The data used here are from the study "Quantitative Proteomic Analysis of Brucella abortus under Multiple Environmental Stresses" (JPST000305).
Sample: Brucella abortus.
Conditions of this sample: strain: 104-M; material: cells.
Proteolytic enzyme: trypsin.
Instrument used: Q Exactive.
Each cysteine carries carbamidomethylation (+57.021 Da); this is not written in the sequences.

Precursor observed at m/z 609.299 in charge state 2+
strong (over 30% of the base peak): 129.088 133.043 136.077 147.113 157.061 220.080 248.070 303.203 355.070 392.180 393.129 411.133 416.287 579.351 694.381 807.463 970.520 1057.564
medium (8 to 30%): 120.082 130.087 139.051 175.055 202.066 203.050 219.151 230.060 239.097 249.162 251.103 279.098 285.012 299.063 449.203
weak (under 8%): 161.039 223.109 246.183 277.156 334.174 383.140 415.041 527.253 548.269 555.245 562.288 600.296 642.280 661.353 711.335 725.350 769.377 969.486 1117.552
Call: CSYLDYIGVK, probability 99%
Formula: C55H84N12O17S
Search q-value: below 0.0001
From protein: Uncharacterized protein (BruAb1_1798, Q57B70)
Location: 305-314
Species: Brucella abortus
Measured neutral mass: 1216.583 Da
Order taken from the database: none
Peaks accounted for: 147.113: y1, 246.183: y2, 303.203: y3, 416.287: y4, 579.351: y5, 694.381: y6, 807.463: y7, 970.520: y8, 1057.564: y9, 248.070: b2, 411.133: b3, 130.087: y1-NH3, 230.060: b2-H2O, 133.043: a1, 383.140: a3, 600.296: p-H2O²⁺, 223.109: int(SY-CO), 249.162: int(YL-CO), 251.103: int(SY), 277.156: int(YL), 279.098: int(DY), 334.174: int(YIG), 392.180: int(YLD), 449.203: int(DYIG), 555.245: int(YLDY), 136.077: immonium Y